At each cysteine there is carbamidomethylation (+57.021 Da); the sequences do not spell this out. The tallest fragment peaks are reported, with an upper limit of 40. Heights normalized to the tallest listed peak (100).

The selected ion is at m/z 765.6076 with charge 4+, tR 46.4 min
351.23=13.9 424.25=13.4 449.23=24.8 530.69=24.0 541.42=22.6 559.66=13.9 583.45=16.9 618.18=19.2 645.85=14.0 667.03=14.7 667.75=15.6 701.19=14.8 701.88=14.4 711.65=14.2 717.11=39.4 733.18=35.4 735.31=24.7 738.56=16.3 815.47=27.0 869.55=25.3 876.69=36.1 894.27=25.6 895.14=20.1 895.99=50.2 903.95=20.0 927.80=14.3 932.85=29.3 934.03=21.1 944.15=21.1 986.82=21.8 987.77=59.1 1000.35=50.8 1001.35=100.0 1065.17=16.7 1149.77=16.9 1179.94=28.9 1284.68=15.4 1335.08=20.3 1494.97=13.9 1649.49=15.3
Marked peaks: [(1001.35, "b(18)²⁺"), (987.77, "y(26)³⁺"), (1000.35, "y(18)²⁺"), (895.99, "y(24)³⁺"), (717.11, "y(13)²⁺"), (1179.94, "b(21)-H2O²⁺ or b(21)-NH3²⁺"), (894.27, "y(16)²⁺"), (449.23, "y(4)-NH3"), (530.69, "b(9)²⁺"), (944.15, "b(17)²⁺"), (903.95, "b(24)³⁺"), (618.18, "b(5)"), (351.23, "y(3)")]
First choice: VGW(+31.99)SRPGCQPDLELGSDDRAFAFDGFK
How sure: 0.35
Not ruled out: none

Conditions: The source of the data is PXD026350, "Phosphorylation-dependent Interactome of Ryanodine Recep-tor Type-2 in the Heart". Biological source: Mus musculus. The study maps proteins that bind the cardiac ryanodine receptor RyR2 in mouse ventricles and asks how phosphorylation at serine 2814 changes these interactions. Wild-type ventricular lysates were pulled down with anti-RyR2 antibody, IgG isotype control or beads only. Parallel anti-RyR2 pull-downs were done from wild-type, S2814A (non-phosphorylatable) and S2814D (phosphomimetic) knock-in mice. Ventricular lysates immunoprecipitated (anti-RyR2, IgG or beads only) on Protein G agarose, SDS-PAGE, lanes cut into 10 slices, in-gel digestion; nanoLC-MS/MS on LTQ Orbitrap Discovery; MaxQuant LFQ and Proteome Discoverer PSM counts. Recorded for this sample: material: heart ventricle lysate. Digested with trypsin. The measurements used LTQ Orbitrap Discovery as the mass spectrometer and CID for fragmentation. Fragment tolerance: 0.5 m/z.